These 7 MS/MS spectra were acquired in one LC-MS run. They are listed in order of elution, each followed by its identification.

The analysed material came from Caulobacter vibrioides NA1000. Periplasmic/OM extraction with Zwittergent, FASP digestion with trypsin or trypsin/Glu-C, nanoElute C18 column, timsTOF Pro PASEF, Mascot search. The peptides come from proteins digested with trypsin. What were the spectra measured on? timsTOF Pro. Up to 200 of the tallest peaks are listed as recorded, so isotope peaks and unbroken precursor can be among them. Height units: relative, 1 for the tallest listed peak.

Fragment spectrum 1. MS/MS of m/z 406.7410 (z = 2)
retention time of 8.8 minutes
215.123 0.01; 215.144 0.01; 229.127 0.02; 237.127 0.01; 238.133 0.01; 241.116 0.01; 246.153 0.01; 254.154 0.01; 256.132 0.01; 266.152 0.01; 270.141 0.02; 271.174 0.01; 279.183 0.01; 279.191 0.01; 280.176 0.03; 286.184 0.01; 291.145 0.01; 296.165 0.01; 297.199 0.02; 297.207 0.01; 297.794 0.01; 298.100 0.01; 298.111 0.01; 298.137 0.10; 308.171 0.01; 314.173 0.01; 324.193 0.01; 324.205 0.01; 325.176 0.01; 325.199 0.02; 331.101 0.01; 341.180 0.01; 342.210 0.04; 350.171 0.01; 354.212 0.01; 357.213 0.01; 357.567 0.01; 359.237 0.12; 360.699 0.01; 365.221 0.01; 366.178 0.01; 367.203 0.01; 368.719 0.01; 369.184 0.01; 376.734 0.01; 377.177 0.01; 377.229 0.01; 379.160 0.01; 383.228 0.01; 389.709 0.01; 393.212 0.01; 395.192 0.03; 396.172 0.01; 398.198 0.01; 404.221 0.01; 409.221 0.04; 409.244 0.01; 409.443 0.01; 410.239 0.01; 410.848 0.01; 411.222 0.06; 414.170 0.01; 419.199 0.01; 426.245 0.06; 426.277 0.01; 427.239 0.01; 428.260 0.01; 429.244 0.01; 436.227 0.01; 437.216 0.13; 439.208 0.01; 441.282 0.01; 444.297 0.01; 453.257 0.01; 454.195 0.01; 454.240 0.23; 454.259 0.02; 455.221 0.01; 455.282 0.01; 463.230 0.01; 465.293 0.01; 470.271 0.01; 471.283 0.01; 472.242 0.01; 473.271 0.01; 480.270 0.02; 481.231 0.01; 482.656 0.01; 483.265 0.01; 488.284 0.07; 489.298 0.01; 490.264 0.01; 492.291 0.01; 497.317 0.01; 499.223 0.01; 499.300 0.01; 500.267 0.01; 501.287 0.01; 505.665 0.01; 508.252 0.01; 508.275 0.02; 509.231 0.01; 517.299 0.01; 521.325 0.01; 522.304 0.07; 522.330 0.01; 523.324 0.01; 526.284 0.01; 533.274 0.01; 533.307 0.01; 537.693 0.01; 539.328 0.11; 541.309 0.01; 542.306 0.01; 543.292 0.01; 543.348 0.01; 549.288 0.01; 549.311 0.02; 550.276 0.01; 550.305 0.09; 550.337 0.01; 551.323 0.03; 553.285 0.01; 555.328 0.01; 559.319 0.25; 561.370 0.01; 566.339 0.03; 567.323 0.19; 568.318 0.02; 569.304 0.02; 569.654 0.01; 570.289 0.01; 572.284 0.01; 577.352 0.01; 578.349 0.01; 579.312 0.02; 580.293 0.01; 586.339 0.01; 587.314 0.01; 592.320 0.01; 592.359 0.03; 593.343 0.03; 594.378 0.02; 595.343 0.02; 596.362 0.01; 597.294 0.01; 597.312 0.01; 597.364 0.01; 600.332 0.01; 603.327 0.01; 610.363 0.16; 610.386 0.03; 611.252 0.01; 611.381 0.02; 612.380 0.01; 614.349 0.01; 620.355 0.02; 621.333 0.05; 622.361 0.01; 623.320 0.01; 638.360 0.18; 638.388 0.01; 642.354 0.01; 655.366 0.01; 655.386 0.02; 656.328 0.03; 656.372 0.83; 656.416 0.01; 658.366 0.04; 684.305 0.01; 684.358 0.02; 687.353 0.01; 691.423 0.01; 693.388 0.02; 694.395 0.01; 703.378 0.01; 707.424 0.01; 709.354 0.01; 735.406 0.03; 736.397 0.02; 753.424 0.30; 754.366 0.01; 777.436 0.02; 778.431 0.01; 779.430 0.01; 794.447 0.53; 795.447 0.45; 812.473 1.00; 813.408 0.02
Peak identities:
229.127 → y2-NH3
246.153 → y2
297.199 → a3
298.137 → int. PAE
308.171 → b3-NH3
325.199 → b3
342.210 → y3-NH3
359.237 → y3
411.222 → int. PAEI
426.245 → a4
436.227 → b4-H2O
437.216 → b4-NH3
454.240 → b4
470.271 → y4-H2O
488.284 → y4
539.328 → a5
541.309 → y5-H2O
549.311 → b5-H2O
559.319 → y5
567.323 → b5
610.363 → a6
620.355 → b6-H2O
621.333 → b6-NH3
638.360 → b6
656.372 → y6
812.473 → precursor
Ranked matches:
1) RPAEIAR | strong
Mods: none; Matched intensity: 56%; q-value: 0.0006; Neutral mass: 811.467 Da

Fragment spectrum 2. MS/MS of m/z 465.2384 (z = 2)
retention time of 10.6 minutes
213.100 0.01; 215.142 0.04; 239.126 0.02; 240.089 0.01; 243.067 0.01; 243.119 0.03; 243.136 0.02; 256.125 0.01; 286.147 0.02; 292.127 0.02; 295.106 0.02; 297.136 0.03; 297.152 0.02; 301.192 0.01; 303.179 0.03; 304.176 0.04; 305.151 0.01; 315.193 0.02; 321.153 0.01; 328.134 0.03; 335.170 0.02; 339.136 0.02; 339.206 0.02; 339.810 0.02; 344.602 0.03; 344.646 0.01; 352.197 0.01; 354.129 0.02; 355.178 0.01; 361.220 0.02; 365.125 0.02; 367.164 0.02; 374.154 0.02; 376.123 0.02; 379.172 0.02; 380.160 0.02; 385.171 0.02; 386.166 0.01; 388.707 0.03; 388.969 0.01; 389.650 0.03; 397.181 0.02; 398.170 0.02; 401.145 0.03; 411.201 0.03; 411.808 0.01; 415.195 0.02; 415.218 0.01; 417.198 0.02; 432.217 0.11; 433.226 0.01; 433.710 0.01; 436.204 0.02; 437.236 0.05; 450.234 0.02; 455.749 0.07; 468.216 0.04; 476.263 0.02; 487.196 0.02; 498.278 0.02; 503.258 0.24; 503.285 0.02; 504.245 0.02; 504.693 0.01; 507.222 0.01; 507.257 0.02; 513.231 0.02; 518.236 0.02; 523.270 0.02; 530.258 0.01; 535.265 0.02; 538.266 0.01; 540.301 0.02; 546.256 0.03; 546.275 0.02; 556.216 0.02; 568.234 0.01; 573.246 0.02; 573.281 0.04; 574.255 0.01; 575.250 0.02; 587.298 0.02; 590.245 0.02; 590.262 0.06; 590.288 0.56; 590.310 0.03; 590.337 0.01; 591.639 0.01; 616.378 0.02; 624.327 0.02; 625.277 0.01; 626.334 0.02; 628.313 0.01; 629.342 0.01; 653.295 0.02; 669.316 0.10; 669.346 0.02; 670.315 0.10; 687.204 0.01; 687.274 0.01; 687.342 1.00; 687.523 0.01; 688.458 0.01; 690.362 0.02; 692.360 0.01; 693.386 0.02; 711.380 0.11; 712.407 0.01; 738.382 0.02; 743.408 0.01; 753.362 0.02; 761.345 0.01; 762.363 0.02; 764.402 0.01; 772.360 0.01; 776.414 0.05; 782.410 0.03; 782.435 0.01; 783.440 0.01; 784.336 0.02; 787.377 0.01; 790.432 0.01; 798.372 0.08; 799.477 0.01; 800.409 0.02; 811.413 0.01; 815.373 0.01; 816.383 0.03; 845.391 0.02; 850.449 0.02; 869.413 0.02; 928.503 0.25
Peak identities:
215.142 → a2
243.136 → b2
303.179 → y2
335.170 → y6-H2O++
385.171 → int. EPSA
415.195 → y3-NH3
432.217 → y3
503.258 → y4
513.231 → int. PSAEQ
590.288 → y5
687.342 → y6
798.372 → y7-H2O
816.383 → y7
Ranked matches:
1) LEPSAEQR | very strong
Mods: none; Matched intensity: 45%; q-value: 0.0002; Neutral mass: 928.462 Da

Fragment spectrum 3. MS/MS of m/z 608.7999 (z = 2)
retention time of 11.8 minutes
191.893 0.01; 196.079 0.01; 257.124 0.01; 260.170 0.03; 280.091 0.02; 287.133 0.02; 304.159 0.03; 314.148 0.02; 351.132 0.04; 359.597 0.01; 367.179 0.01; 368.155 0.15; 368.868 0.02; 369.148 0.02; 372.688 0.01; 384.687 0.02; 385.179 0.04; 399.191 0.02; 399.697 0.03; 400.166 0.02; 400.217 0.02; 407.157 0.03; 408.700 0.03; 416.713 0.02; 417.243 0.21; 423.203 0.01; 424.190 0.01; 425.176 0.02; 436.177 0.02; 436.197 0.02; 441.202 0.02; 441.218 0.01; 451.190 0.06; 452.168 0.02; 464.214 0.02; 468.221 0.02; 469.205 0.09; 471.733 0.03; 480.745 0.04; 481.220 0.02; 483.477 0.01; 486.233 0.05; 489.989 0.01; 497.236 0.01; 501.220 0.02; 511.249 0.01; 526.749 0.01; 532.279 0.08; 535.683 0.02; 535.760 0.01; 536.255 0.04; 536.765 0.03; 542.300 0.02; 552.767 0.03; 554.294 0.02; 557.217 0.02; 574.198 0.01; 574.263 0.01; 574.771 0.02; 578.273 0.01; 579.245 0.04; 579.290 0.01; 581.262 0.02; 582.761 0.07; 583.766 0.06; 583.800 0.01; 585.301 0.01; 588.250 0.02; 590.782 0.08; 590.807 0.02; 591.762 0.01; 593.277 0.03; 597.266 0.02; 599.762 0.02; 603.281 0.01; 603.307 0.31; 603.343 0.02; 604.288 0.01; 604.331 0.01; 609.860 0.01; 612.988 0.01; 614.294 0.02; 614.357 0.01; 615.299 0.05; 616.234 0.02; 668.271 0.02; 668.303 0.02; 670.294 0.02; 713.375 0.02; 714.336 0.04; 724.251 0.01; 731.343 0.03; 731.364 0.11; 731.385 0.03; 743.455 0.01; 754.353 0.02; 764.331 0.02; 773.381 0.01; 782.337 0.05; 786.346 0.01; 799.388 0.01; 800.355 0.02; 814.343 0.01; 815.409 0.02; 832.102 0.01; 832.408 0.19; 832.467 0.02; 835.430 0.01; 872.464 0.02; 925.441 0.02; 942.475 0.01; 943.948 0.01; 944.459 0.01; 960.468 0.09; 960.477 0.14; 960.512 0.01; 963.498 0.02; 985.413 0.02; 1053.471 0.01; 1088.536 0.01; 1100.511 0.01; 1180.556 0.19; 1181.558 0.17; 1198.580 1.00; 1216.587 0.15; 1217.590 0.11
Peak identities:
257.124 → b2
287.133 → y2-NH3
304.159 → y2
367.179 → b3-H2O
368.155 → b3-NH3
385.179 → b3
400.217 → y3-NH3
416.713 → y7++
417.243 → y3
468.221 → b4-H2O
469.205 → b4-NH3
471.733 → y8-H2O++
480.745 → y8++
486.233 → b4
532.279 → y4
535.760 → y9-H2O++
536.255 → y9-NH3++
585.301 → y5-H2O
597.266 → b5-NH3
603.307 → y5
614.294 → b5
668.303 → b6-NH3
714.336 → y6-NH3
731.364 → y6
782.337 → b7-H2O
800.355 → b7
832.408 → y7
942.475 → y8-H2O
960.477 → y8
1088.536 → y9
1216.587 → precursor
1217.590 → precursor M+1
Ranked matches:
1) QQQTQADLER | very strong
Mods: none; Matched intensity: 39%; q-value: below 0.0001; Neutral mass: 1215.585 Da

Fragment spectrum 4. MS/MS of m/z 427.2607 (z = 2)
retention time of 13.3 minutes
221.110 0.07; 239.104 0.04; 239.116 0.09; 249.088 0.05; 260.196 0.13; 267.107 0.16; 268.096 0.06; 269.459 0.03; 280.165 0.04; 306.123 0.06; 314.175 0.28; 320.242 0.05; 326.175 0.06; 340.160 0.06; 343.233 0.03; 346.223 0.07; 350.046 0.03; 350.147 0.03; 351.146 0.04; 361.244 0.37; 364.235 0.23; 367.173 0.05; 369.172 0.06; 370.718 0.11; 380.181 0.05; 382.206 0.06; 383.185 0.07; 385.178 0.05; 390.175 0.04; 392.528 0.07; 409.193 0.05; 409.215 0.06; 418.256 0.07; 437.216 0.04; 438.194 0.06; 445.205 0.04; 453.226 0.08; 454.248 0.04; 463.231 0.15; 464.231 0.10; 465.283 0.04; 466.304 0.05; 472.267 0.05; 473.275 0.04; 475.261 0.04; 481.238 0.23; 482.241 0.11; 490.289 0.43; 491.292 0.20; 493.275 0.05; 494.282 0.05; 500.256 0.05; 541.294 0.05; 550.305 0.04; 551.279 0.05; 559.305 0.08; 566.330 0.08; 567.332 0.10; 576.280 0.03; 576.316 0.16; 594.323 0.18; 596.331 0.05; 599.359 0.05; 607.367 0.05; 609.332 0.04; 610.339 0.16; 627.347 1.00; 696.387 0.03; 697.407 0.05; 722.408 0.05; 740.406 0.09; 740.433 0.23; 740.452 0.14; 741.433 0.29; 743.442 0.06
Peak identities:
260.196 → y2
267.107 → int. HE
314.175 → y5++
343.233 → y3-H2O
346.223 → b3-H2O
361.244 → y3
364.235 → b3
370.718 → y6++
418.256 → precursor-H2O++
465.283 → a4
475.261 → b4-H2O
481.238 → int. IHET
482.241 → int. IHET M+1
490.289 → y4
491.292 → y4 M+1
493.275 → b4
566.330 → a5
576.316 → b5-H2O
594.323 → b5
609.332 → y5-H2O
627.347 → y5
740.433 → y6
Ranked matches:
1) IIHETIK | very strong
Mods: none; Matched intensity: 56%; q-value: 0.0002; Neutral mass: 852.507 Da

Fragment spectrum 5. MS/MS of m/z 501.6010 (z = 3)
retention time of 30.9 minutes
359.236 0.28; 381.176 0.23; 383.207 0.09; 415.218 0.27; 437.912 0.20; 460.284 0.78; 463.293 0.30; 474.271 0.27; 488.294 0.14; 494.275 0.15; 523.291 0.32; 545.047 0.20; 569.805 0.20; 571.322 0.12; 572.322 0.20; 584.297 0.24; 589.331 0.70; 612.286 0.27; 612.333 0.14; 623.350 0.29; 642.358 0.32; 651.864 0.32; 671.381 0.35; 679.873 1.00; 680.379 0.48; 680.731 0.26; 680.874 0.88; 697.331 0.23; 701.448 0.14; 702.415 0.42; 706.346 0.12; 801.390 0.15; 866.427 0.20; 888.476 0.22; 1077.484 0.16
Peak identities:
359.236 → y3
415.218 → int. ETLA
460.284 → y4
571.322 → y5-H2O
589.331 → y5
642.358 → y12-H2O++
679.873 → y13++
680.379 → y13++ M+1
702.415 → y6
801.390 → b9
888.476 → y8
Ranked matches:
1) GSGGSLRGEIETLAR | strong
Mods: none; Matched intensity: 45%; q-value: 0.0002; Neutral mass: 1501.781 Da

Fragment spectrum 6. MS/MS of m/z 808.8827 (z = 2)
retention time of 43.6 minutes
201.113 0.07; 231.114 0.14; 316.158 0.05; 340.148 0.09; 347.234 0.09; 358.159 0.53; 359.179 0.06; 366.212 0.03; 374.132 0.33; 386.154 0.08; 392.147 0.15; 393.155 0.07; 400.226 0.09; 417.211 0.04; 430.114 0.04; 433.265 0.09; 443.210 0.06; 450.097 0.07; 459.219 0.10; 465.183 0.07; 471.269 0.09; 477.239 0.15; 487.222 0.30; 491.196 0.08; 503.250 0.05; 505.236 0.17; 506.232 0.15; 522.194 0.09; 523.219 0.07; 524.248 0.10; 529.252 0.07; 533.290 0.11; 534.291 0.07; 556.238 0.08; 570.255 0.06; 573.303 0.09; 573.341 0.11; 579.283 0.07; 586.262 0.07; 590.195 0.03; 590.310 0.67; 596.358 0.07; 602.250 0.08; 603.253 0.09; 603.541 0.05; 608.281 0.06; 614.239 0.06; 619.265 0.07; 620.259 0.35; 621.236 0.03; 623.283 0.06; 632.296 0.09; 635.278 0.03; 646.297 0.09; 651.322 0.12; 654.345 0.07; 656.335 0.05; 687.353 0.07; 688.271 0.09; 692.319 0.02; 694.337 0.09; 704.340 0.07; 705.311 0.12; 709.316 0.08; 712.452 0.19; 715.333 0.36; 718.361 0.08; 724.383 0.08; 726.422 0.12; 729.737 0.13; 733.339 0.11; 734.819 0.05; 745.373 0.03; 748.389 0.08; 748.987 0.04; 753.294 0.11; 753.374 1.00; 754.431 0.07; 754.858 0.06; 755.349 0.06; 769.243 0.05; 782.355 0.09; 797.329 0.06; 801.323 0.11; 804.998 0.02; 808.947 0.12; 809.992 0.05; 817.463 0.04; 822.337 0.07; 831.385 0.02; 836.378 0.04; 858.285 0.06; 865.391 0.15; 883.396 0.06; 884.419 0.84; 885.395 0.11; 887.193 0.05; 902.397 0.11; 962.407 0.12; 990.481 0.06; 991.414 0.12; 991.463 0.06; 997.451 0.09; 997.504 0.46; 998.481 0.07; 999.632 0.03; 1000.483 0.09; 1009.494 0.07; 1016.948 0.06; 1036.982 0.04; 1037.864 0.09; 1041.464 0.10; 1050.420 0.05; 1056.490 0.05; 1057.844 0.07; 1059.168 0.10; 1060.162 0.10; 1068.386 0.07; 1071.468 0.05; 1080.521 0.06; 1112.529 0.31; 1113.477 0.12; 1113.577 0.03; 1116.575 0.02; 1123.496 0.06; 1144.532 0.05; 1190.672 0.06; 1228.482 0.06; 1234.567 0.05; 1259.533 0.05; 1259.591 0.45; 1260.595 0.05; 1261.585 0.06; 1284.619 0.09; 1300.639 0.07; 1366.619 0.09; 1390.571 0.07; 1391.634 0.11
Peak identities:
340.148 → b3-H2O
347.234 → y3
358.159 → b3
374.132 → int. EFD-H2O
392.147 → int. EFD
487.222 → b4-H2O
505.236 → b4
523.219 → int. DIMY
533.290 → y5
534.291 → y5 M+1
590.310 → y6
602.250 → b5-H2O
620.259 → b5
715.333 → b6-H2O
733.339 → b6
753.374 → y7
884.419 → y8
997.504 → y9
1112.529 → y10
1259.591 → y11
1260.595 → y11 M+1
Ranked matches:
1) EVEFDIMYGEGISK | very strong
Mods: none; Matched intensity: 43%; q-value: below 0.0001; Neutral mass: 1615.751 Da

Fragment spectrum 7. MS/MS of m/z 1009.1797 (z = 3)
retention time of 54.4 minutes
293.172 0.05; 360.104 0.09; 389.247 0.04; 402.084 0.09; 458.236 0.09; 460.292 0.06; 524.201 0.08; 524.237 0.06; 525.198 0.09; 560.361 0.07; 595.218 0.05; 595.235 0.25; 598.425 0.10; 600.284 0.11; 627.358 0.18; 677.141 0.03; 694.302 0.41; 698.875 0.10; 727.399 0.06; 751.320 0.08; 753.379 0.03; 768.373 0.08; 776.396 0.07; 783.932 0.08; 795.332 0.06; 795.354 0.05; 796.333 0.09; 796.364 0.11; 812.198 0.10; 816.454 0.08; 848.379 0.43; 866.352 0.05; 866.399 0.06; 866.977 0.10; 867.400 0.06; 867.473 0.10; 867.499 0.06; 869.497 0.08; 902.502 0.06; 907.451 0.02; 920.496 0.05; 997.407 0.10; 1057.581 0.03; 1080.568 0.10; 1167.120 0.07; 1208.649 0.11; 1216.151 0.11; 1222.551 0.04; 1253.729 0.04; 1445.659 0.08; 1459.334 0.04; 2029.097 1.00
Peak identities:
389.247 → y3
460.292 → y4
524.201 → b5
595.235 → b6
627.358 → y12++
694.302 → b7
727.399 → y7-H2O
795.354 → b8
816.454 → y8
848.379 → b9-H2O
866.399 → b9
866.977 → y17++
867.400 → b9 M+1
867.473 → y17++ M+1
902.502 → y18++
997.407 → b10
1057.581 → y10
1080.568 → y22++
1216.151 → y25++
1222.551 → b13
1253.729 → y12
2029.097 → y21
Ranked matches:
1) [Gln->pyro-Glu]-QPEDAAVTAMPGAAPAPVDPVLQAEGVATLR | strong
Mods: cyclisation to pyroglutamate on the N-terminus; Matched intensity: 61%; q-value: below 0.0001; Neutral mass: 3024.517 Da